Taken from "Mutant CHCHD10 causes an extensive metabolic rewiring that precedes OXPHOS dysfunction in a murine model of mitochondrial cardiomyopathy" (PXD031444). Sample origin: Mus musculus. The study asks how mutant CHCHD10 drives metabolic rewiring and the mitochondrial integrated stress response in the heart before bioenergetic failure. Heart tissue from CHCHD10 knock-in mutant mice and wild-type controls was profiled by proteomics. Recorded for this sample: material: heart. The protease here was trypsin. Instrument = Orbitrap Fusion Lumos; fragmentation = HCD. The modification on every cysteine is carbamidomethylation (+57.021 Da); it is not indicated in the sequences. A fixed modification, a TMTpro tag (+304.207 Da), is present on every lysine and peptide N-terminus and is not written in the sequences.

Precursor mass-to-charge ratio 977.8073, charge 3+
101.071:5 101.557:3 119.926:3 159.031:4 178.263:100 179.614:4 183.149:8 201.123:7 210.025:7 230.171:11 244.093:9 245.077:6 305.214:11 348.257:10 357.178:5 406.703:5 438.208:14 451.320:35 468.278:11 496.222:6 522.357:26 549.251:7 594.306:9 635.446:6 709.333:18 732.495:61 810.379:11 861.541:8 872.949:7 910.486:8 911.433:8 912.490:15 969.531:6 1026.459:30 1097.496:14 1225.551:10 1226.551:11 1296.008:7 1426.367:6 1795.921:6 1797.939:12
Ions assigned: 732.50 = y4 | 451.32 = y1 | 1026.46 = b7 | 522.36 = y2 | 709.33 = b4 | 1097.50 = b8 | 1226.55 = b9 isotope | 810.38 = b5 | 305.21 = whole tag | 1225.55 = b9 | 244.09 = internal QD | 594.31 = b3 | 911.43 = b6 | 861.54 = y5 | 245.08 = internal DE | 635.45 = y3 | 101.07 = imm. Q | 357.18 = internal QDL
What it could be:
1) SSDDTTDAQMDEQDLNEPLAK, probability 0.99
Molecular formula: C108[13C]14H197N27[15N]4O49S
Calculated monoisotopic mass: 2930.3948 Da
Bond coverage: 12 of 20
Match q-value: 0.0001
Species: Mus musculus
Stretches of unproven order: S1-D3, M10-N16